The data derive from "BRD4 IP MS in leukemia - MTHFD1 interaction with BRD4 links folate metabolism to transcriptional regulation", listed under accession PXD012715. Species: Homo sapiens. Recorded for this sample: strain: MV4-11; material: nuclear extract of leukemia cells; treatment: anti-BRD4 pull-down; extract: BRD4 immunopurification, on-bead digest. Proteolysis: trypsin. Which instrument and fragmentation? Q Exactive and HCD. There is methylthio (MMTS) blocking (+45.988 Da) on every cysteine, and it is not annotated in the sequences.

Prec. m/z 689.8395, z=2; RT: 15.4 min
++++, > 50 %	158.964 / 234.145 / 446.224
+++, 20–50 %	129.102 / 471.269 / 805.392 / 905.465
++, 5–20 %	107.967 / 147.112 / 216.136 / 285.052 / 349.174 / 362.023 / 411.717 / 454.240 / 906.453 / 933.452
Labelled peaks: 147.112 [y1 +K] | 234.145 [y2 +S] | 349.174 [y3 +D] | 446.224 [y4 +P] | 471.269 [b4] | 805.392 [b7 +GYN] | 933.452 [b8 +Q] | 129.102 [y1-H2O] | 216.136 [y2-H2O] | 454.240 [b4-NH3]
Candidate: RKADGYNQPDSK, 0.99
Molecular formula: C57H91N19O21
Calculated mass: 1377.6637 Da
Precursor mass error: +0.5 ppm
Matched intensity: 70%
Precursor neutral mass: 1377.664 Da